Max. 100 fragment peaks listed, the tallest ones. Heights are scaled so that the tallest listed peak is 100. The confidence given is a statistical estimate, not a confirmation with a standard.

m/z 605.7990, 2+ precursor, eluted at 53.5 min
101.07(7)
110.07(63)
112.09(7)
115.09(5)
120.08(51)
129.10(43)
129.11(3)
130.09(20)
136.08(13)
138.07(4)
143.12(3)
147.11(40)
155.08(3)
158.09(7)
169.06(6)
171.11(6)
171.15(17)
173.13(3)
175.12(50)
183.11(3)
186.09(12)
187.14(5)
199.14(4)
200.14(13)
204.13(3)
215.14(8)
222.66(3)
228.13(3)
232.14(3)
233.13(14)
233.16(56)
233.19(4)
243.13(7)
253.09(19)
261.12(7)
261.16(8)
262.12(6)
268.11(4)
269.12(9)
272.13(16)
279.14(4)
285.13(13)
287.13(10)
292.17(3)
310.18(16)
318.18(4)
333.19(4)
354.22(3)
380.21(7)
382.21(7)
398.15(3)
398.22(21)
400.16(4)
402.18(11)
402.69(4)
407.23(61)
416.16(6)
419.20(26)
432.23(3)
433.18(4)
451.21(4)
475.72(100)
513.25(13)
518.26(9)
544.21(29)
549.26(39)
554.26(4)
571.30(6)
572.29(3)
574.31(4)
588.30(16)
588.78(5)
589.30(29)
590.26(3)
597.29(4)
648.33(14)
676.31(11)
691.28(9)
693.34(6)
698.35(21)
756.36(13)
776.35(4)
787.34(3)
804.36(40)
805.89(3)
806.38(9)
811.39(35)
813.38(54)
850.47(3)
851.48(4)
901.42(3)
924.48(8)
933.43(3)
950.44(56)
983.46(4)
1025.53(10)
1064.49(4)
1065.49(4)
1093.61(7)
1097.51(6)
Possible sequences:
  LFHDYQPYK: 99%
Modified residues: none
Theoretical neutral mass: 1209.5819 Da
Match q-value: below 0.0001
Matched peaks: 101.07 -> imm. Q, 110.07 -> imm. H, 120.08 -> imm. F, 129.10 -> y1-H2O, 130.09 -> y1-NH3, 136.08 -> imm. Y, 147.11 -> y1, 233.13 -> int. PY-CO, 233.16 -> a2, 253.09 -> int. HD, 261.12 -> int. PY, 261.16 -> b2, 285.13 -> int. FH, 292.17 -> y2-H2O, 310.18 -> y2, 380.21 -> b3-H2O, 398.22 -> b3, 400.16 -> int. FHD, 402.69 -> b6^2, 407.23 -> y3, 416.16 -> int. HDY, 451.21 -> b7^2, 475.72 -> y7^2, 513.25 -> b4, 518.26 -> y4-NH3, 544.21 -> int. HDYQ, 549.26 -> y8^2, 597.29 -> prec-NH3^2, 676.31 -> b5, 698.35 -> y5, 787.34 -> b6-NH3, 804.36 -> b6, 813.38 -> y6, 901.42 -> b7, 950.44 -> y7, 1064.49 -> b8, 1065.49 -> b8 M+1, 1097.51 -> y8
Probably co-isolated: GQTIYVTDASR (2+, m/z 605.81): 175.12 -> y1, 186.09 -> b2, 287.13 -> b3, 333.19 -> y3, 648.33 -> y6, 811.39 -> y7, 924.48 -> y8, 1025.53 -> y9

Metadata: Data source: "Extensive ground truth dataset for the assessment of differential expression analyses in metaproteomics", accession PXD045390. Cleaved with trypsin. Fragment spectra were generated by HCD and measured on Orbitrap Exploris 480.